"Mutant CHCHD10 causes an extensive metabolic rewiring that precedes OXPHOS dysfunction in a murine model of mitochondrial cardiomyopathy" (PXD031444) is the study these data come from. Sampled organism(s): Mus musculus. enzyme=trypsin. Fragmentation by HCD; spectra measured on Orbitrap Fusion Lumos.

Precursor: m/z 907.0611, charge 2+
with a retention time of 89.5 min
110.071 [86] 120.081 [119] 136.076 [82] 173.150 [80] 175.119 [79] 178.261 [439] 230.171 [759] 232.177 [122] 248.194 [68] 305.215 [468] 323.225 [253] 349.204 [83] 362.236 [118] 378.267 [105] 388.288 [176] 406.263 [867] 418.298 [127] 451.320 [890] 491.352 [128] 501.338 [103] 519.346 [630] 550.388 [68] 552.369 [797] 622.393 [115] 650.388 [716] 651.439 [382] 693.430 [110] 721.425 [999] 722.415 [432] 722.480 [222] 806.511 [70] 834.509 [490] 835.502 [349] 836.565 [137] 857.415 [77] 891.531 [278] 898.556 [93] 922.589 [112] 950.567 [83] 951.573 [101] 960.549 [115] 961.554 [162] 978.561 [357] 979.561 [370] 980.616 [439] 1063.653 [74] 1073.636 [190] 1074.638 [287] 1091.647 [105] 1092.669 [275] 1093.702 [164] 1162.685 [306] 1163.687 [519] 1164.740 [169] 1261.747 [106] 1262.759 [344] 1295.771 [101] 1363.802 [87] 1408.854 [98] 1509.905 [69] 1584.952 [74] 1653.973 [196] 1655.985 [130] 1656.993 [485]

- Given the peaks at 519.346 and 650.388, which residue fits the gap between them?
  The step is 131.042; methionine (M) has residue mass 131.040 and matches it.

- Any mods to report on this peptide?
  Yes. Mods: a TMTpro tag on the N-terminus and a TMTpro tag on K12.

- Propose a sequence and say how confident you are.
  [TMTpro]-TLMALGSLAVTK[TMTpro]
ID confidence: 0.99
Competing matches: none

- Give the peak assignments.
  m/z 451.320: y_1
m/z 552.369: y_2
m/z 651.439: y_3
m/z 722.480: y_4
m/z 922.589: y_6
m/z 406.263: b_1
m/z 519.346: b_2
m/z 650.388: b_3
m/z 721.425: b_4
m/z 834.509: b_5
m/z 891.531: b_6
m/z 978.561: b_7
m/z 1091.647: b_8
m/z 1162.685: b_9
m/z 1261.747: b_10
m/z 501.338: b_2-H2O
m/z 960.549: b_7-H2O
m/z 1073.636: b_8-H2O
m/z 378.267: a_1
m/z 491.352: a_2
m/z 622.393: a_3
m/z 693.430: a_4
m/z 806.511: a_5
m/z 950.567: a_7
m/z 1063.653: a_8
m/z 305.215: intact tag
m/z 979.561: b_7 isotope

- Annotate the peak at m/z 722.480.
  Identity of m/z 722.480: y_4 - the last 4 residues (AVTK), charge 1+.